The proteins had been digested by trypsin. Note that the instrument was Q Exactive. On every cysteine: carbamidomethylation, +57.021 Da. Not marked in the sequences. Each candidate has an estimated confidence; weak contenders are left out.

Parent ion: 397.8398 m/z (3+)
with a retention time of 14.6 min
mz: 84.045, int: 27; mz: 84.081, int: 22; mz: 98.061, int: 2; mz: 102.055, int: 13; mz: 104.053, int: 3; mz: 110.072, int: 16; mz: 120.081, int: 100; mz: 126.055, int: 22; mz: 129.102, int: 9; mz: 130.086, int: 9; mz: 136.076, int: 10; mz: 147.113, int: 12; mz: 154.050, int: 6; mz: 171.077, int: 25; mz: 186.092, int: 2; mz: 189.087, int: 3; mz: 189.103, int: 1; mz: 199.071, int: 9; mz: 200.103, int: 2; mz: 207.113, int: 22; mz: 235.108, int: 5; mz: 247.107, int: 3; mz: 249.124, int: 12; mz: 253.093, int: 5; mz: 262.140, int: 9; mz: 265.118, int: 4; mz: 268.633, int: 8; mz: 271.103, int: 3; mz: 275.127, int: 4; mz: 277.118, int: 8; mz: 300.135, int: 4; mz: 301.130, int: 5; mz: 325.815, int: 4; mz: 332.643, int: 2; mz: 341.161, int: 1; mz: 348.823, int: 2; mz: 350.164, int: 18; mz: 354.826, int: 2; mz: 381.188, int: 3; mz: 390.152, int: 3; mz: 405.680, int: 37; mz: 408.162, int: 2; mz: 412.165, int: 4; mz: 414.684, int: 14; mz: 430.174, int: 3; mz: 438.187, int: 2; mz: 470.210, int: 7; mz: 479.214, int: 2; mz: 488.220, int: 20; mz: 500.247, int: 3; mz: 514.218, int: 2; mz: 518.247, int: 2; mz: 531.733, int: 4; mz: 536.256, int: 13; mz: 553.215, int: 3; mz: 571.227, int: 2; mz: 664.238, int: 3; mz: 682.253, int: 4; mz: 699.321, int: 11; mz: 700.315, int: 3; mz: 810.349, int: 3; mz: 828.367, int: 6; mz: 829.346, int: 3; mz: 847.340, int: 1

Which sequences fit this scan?
ESFEYHHDK 99%

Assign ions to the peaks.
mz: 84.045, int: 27 imm. E-H2O; mz: 84.081, int: 22 imm. K-NH3; mz: 98.061, int: 2 unassigned; mz: 102.055, int: 13 a1+; mz: 104.053, int: 3 unassigned; mz: 110.072, int: 16 imm. H; mz: 120.081, int: 100 imm. F; mz: 126.055, int: 22 unassigned; mz: 129.102, int: 9 y1-H2O+; mz: 130.086, int: 9 y1-NH3+; mz: 136.076, int: 10 imm. Y; mz: 147.113, int: 12 y1+; mz: 154.050, int: 6 unassigned; mz: 171.077, int: 25 unassigned; mz: 186.092, int: 2 unassigned; mz: 189.087, int: 3 a2+; mz: 189.103, int: 1 unassigned; mz: 199.071, int: 9 b2-H2O+; mz: 200.103, int: 2 y3++; mz: 207.113, int: 22 internal SF-CO; mz: 235.108, int: 5 internal SF; mz: 247.107, int: 3 unassigned; mz: 249.124, int: 12 internal FE-CO; mz: 253.093, int: 5 internal HD; mz: 262.140, int: 9 y2+; mz: 265.118, int: 4 unassigned; mz: 268.633, int: 8 y4++; mz: 271.103, int: 3 unassigned; mz: 275.127, int: 4 internal HH; mz: 277.118, int: 8 internal FE; mz: 300.135, int: 4 unassigned; mz: 301.130, int: 5 internal YH; mz: 325.815, int: 4 y7+++; mz: 332.643, int: 2 unassigned; mz: 341.161, int: 1 y5-H2O++; mz: 348.823, int: 2 unassigned; mz: 350.164, int: 18 y5++; mz: 354.826, int: 2 y8+++; mz: 381.188, int: 3 y3-H2O+; mz: 390.152, int: 3 internal HHD; mz: 405.680, int: 37 y6-H2O++; mz: 408.162, int: 2 unassigned; mz: 412.165, int: 4 internal EYH-H2O; mz: 414.684, int: 14 y6++; mz: 430.174, int: 3 internal EYH; mz: 438.187, int: 2 internal YHH; mz: 470.210, int: 7 unassigned; mz: 479.214, int: 2 y7-H2O++; mz: 488.220, int: 20 y7++; mz: 500.247, int: 3 unassigned; mz: 514.218, int: 2 unassigned; mz: 518.247, int: 2 y4-H2O+; mz: 531.733, int: 4 y8++; mz: 536.256, int: 13 y4+; mz: 553.215, int: 3 internal YHHD; mz: 571.227, int: 2 unassigned; mz: 664.238, int: 3 unassigned; mz: 682.253, int: 4 unassigned; mz: 699.321, int: 11 y5+; mz: 700.315, int: 3 unassigned; mz: 810.349, int: 3 y6-H2O+; mz: 828.367, int: 6 y6+; mz: 829.346, int: 3 unassigned; mz: 847.340, int: 1 unassigned